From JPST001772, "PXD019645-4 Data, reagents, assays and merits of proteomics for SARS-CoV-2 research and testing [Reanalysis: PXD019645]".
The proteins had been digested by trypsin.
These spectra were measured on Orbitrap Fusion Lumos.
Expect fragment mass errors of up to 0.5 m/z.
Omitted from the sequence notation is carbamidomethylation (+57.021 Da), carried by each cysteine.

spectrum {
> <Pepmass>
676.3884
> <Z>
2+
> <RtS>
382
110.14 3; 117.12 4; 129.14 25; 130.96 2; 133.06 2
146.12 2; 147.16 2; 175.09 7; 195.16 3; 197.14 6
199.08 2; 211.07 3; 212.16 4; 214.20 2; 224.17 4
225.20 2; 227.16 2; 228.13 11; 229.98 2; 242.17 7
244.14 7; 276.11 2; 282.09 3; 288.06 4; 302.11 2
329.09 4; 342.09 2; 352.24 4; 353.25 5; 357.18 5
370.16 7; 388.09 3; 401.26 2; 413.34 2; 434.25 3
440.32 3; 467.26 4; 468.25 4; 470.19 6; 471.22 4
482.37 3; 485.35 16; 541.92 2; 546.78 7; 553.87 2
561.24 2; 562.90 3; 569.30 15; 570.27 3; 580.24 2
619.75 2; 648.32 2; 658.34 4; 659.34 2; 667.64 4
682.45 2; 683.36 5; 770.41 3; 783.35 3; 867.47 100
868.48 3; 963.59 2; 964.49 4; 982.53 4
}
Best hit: KLQDPSNPAIIR
Match confidence: 99%
Chemical formula: C59H102N18O18 | Theoretical neutral mass: 1350.7619 Da | Matched intensity: 57% | Order not shown by the fragments: K1-L2, P8-A9
Fragment annotation: 175.09 [y1] | 288.06 [y2] | 401.26 [y3] | 569.30 [y5] | 683.36 [y6] | 770.41 [y7] | 867.47 [y8] | 434.25 [y8++] | 982.53 [y9] | 242.17 [b2] | 370.16 [b3] | 485.35 [b4] | 783.35 [b7] | 964.49 [y9-H2O] | 224.17 [b2-H2O] | 352.24 [b3-H2O] | 353.25 [b3-NH3] | 467.26 [b4-H2O] | 468.25 [b4-NH3] | 214.20 [a2] | 570.27 [y5 iso1] | 868.48 [y8 iso1]